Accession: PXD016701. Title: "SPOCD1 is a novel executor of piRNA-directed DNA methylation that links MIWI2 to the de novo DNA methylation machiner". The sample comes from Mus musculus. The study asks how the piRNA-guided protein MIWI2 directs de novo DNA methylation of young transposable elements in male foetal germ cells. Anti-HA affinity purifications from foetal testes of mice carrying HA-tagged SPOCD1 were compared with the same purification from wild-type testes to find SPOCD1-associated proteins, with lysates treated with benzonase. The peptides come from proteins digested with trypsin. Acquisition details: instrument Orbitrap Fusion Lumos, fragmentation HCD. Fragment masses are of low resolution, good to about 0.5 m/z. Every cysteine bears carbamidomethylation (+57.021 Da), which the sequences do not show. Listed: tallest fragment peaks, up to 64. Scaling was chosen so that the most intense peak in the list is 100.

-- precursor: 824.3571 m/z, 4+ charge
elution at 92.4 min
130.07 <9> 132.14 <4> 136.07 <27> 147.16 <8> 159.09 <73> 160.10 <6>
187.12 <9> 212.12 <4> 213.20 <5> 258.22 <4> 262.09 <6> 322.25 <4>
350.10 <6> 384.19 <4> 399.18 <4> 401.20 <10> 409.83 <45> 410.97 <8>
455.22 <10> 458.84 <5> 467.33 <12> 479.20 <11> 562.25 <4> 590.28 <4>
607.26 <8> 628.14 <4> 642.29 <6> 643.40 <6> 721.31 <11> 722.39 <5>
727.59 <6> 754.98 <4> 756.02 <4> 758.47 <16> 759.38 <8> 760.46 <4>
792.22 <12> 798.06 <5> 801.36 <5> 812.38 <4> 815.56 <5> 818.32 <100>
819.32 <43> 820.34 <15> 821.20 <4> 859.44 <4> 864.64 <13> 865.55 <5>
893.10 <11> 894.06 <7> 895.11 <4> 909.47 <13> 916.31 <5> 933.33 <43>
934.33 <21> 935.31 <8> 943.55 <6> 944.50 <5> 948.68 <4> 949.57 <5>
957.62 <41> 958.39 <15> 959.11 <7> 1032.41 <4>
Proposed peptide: TCKDLQLCHPDFPDGEYWVDPNQGCSR
How sure: 98%
Calculated mass: 3293.3965 Da | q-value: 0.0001 | Source protein: Collagen alpha-1(V) chain (Col5a1, O88207) | Location: 1638-1664 | Neutral mass: 3293.399 Da | Residues whose order the peaks leave open: T1-L7, C8-F12, P13-D14, Y17-W18, G24-R27
Annotated peaks:
- 136.07: imm Y
- 159.09: imm W
- 409.83: y7++
- 467.33: y8++
- 479.20: y4+
- 607.26: y5+
- 721.31: y6+
- 722.39: y6+ isotope
- 758.47: b12++
- 801.36: y7-NH3+
- 818.32: y7+
- 819.32: y7+ isotope
- 859.44: b7+
- 864.64: b14++
- 893.10: b15++
- 916.31: y8-NH3+
- 933.33: y8+
- 934.33: y8+ isotope
- 957.62: b16++
- 1032.41: y9+